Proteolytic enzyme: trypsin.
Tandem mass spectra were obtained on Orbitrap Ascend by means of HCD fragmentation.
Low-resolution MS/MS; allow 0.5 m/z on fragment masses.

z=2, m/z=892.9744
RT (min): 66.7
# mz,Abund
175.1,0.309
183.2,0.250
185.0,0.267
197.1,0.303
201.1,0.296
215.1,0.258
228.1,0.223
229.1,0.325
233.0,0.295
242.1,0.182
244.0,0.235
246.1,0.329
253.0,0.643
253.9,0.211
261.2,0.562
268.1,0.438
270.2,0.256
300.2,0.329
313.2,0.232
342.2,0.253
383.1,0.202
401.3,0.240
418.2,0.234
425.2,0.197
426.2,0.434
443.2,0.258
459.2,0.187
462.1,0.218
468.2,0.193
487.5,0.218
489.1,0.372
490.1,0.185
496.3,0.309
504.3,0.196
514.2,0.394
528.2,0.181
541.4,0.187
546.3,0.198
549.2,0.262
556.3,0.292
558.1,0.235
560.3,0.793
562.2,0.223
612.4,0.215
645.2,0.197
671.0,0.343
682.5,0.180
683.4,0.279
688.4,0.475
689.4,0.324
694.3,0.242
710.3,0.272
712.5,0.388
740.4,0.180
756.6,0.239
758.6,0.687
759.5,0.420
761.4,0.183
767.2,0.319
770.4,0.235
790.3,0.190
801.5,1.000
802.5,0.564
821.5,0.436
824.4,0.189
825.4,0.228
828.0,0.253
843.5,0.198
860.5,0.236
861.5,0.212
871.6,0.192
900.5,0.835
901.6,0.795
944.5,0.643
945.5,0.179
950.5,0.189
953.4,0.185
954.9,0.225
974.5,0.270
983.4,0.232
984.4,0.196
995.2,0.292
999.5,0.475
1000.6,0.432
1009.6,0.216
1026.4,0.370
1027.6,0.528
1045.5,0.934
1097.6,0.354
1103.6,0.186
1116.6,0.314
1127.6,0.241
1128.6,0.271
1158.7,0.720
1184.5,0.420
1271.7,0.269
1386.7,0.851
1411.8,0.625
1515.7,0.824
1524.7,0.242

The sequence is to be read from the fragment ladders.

Precursor m/z 892.9744, charge 2+, neutral mass 1783.934 Da.

y-ion ladder, read starting at the C-terminus, from H2O plus a proton (19.018):
y? 185.0: +166.0 = an unassigned stretch
y? 313.2: +128.2 = K/Q
y? 426.2: +113.0 = L/I
y? 541.4: +115.2 = D
y? 612.4: +71.0 = A
y? 683.4: +71.0 = A
y? 843.5: +160.1 = C(+57.02)
y? 944.5: +101.0 = T
y? 1045.5: +101.0 = T
y? 1158.7: +113.2 = L/I
y? 1271.7: +113.0 = L/I
y? 1386.7: +115.0 = D
MH+ minus the last y ion: 398.2 = an unassigned stretch

Start at 1.007 (a proton) and follow the b series from the N-terminus:
b2 215.1: +214.1 = perhaps D + V, or L/I + T (order unknown)
b? 514.2: +299.1 = perhaps L/I + W (order unknown)
b? 740.4: +226.2 = perhaps E + P, or L/I + L/I (order unknown)

The complement of y 1386.7 lies 184.1 from b 215.1: perhaps A + L/I, or P + S (order unknown)

Putting the steps together: (214.1 Da)(184.1 Da)DLLTTC(cam)AADL(K/Q)(166.0 Da). This is not a full sequence. Each L may be isoleucine.

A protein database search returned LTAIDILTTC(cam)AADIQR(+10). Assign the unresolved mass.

LT accounts for the 214.1 gap (calc. 214.132).
AI accounts for the 184.1 gap (calc. 184.121).
R(+10) accounts for the 166.0 gap (calc. 166.109).
Peptide mass: 1783.938 Da (calculated).

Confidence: near certain
Fragment matches: 185.0 is y_1, 197.1 is b_2-H2O, 215.1 is b_2, 268.1 is b_3-H2O, 313.2 is y_2, 426.2 is y_3, 496.3 is b_5-H2O, 514.2 is b_5, 541.4 is y_4, 612.4 is y_5, 683.4 is y_6, 712.5 is a_7, 740.4 is b_7, 825.4 is y_7-H2O, 843.5 is y_7, 944.5 is y_8, 945.5 is y_8 isotope, 1045.5 is y_9, 1158.7 is y_10, 1271.7 is y_11, 1386.7 is y_12